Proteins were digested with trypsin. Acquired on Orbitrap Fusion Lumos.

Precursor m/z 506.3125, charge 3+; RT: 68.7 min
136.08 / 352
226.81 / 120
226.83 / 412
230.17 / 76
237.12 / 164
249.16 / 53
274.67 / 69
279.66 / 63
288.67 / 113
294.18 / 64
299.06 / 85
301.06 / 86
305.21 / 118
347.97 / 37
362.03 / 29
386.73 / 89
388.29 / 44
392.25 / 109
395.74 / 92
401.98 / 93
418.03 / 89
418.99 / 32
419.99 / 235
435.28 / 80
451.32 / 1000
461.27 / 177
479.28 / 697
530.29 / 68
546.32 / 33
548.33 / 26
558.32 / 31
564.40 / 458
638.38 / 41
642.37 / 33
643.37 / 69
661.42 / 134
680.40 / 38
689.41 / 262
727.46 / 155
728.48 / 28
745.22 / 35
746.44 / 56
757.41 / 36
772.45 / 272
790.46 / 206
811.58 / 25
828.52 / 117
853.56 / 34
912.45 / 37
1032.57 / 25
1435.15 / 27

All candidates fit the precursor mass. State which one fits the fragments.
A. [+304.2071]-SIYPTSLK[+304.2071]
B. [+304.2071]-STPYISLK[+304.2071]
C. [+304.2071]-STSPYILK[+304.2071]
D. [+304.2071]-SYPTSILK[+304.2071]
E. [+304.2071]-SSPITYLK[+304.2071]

E
For the b and y ions, the match counts are 3 for A, 3 for B, 3 for C, 3 for D and 8 for E.

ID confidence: firm
Annotated peaks: imm(Y) (136.08) | tag ion (305.21) | b1 (392.25) | y1 (451.32) | b2-H2O (461.27) | b2 (479.28) | a3 (548.33) | b3-H2O (558.32) | y2 (564.40) | a4 (661.42) | b4 (689.41) | y3 (727.46) | b5-H2O (772.45) | b5 (790.46) | y4 (828.52)